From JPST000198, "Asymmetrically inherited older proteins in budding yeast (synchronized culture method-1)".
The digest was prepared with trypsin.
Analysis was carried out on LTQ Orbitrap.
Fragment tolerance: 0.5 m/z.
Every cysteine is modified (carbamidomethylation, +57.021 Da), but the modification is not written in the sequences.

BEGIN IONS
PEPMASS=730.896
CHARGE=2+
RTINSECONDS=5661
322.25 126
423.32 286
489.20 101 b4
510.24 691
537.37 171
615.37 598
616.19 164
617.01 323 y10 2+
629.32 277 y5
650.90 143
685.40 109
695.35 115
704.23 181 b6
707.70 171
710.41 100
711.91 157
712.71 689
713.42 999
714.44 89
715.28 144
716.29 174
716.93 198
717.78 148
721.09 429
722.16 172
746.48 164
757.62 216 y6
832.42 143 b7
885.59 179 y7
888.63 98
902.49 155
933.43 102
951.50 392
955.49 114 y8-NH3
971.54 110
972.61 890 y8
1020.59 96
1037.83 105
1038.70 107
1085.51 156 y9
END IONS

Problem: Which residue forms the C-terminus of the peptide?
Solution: R = arginine.

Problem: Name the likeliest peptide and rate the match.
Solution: IDFISQQLSTFR(+6.02) - 99%

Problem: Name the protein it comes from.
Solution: Peroxisomal membrane protein PEX25 (PEX25, Q02969), residues 157 to 168.

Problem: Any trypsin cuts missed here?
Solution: None were missed.

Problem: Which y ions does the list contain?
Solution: y5, y6, y7, y8, y9 and y10.